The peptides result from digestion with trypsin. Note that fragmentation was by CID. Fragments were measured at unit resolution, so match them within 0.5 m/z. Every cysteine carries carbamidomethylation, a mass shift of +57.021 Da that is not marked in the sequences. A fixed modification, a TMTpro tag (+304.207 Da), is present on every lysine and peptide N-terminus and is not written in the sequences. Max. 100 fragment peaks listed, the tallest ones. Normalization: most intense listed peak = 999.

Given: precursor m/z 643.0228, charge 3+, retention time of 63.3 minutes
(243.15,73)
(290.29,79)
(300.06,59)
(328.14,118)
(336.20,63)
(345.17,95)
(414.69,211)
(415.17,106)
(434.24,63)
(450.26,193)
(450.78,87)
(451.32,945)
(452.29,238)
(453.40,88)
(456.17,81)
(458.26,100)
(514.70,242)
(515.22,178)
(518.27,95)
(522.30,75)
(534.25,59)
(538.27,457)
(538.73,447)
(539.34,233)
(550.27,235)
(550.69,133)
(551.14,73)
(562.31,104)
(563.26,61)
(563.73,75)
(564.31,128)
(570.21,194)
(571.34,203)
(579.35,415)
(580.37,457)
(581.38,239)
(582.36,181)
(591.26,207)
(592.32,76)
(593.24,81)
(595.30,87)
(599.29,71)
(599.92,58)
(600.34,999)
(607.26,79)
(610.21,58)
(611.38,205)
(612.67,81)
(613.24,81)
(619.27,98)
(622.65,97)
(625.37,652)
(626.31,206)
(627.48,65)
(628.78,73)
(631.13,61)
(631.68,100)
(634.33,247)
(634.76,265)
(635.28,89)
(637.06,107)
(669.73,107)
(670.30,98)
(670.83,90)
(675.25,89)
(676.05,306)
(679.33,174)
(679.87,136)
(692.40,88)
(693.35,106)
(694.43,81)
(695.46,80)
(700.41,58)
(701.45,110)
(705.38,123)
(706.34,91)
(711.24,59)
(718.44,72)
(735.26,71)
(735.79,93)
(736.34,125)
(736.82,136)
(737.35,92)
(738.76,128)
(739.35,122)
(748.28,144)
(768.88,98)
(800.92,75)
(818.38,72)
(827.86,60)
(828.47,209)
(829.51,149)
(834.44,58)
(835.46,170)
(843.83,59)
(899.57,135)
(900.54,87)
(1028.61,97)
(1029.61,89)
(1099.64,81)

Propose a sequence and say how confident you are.
EAGHEAEAGSLLLAVR
Certainty: 0.99

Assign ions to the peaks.
514.70,y10++ or b7++
550.27,b8++ or y11++
414.69,y8++ or b5++
828.47,y8+ or b5+
571.34,y5+
450.26,y9++ or b6++
899.57,y9+
328.14,y3-NH3+
562.31,b3+
458.26,y4+
1028.61,y10+ or b7+
345.17,y3+
900.54,y9+ isotope
1099.64,y11+ or b8+
735.26,b12++
434.24,b1+
534.25,a3+